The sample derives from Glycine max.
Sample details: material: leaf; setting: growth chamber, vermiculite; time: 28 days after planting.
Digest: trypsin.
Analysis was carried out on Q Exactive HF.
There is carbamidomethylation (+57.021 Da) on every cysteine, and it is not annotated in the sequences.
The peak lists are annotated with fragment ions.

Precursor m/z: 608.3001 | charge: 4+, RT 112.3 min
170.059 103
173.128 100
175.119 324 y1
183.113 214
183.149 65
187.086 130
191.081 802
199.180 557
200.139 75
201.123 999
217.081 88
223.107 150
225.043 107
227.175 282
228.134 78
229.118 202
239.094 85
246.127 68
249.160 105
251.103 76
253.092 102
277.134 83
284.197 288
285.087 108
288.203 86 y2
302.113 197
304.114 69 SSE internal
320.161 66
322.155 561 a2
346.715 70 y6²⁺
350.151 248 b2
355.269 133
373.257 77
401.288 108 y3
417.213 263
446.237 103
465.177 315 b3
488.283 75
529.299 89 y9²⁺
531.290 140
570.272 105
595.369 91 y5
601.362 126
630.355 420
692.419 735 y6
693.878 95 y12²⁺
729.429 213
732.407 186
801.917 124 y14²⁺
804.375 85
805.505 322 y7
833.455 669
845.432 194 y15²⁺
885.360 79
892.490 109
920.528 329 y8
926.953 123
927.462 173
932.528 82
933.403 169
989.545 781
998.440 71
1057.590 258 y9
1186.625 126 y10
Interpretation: YWDLYSSESLEHDLPGHLLR [0.50]; or YWDIYSSESLEHDLPGHLLR [0.50]
Observed mass: 2429.171 Da